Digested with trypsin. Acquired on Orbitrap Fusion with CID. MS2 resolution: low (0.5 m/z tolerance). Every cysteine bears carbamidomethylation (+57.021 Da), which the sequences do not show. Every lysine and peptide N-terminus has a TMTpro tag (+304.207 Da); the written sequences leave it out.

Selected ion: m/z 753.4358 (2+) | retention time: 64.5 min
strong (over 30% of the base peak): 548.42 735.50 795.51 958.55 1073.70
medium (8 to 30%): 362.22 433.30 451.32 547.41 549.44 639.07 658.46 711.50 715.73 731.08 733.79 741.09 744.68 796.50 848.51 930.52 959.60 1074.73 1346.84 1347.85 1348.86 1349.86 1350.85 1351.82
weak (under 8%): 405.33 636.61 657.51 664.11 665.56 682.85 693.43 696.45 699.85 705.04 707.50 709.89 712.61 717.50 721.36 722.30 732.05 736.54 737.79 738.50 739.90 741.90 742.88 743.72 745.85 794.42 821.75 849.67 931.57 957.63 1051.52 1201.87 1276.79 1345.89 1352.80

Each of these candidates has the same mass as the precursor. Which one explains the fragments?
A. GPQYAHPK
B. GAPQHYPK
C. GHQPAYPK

Candidate B.

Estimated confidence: 99%
Ion assignments:
| m/z | ion |
|---|---|
| 548.42 | y2 |
| 958.55 | b6 |
| 795.51 | b5 |
| 1073.70 | y6 |
| 711.50 | y3 |
| 433.30 | b2 |
| 744.68 | p-H2O 2+ |
| 930.52 | a6 |
| 549.44 | y2 isotope |
| 848.51 | y4 |
| 658.46 | b4 |
| 796.50 | b5 isotope |
| 451.32 | y1 |
| 1074.73 | y6 isotope |
| 362.22 | b1 |
| 712.61 | y3 isotope |
| 405.33 | a2 |
| 849.67 | y4 isotope |
| 693.43 | y3-H2O |